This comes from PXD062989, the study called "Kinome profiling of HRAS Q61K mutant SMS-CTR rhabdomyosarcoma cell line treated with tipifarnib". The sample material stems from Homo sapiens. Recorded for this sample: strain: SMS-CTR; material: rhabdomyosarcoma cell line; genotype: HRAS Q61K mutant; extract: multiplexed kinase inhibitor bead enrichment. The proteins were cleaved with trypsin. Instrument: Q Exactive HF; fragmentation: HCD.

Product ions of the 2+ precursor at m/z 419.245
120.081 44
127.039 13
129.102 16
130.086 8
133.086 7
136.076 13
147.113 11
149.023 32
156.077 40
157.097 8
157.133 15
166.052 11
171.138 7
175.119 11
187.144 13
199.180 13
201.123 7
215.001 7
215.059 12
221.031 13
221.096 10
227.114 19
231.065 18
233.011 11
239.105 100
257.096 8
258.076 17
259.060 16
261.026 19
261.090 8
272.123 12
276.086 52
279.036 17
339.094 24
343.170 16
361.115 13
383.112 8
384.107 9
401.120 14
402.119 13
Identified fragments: 156.077 is y1, 227.114 is y2, 157.097 is b2, 272.123 is b3, 129.102 is a2
Suggested sequence: VGDLILAH
Match probability: 30%
Other candidates: something unlisted (confidence 70%)
Neutral mass: 836.475 Da